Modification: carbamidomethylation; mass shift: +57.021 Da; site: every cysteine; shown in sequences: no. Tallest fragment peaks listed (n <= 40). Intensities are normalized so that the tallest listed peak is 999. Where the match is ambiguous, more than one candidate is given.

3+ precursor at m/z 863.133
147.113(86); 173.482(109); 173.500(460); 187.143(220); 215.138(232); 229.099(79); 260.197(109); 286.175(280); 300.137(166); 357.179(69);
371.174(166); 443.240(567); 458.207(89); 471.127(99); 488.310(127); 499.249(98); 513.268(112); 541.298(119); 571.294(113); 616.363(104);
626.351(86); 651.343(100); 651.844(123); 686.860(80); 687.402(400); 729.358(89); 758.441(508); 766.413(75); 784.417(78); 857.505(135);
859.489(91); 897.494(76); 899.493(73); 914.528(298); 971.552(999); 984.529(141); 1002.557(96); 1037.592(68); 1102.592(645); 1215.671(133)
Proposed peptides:
* TIALSSAGTLSPMAAIMGGVAAQEVLK | firm
PTMs: none
Elemental formula: C112H195N29O36S2
Monoisotopic mass: 2586.3761 Da
Backbone bonds with an ion: 14 of 26
Measured neutral mass: 2586.377 Da
Ions assigned: 147.113 (y1), 187.143 (a2), 215.138 (b2), 229.099 (internal-PM), 260.197 (y2), 286.175 (b3), 300.137 (internal-PMA), 357.179 (internal-QEV), 371.174 (internal-PMAA), 488.310 (y4), 616.363 (y5), 626.351 (b7-H2O), 687.402 (y6), 758.441 (y7), 784.417 (b9-H2O), 857.505 (y8), 897.494 (b10-H2O), 914.528 (y9), 971.552 (y10), 984.529 (b11-H2O), 1002.557 (b11), 1102.592 (y11), 1215.671 (y12)

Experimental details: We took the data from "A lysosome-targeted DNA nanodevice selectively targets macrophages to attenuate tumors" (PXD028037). Sampled organism(s): Mus musculus. Enzyme used for proteolysis: trypsin. The mass spectrometer used was Orbitrap Fusion Lumos, with HCD as the fragmentation method.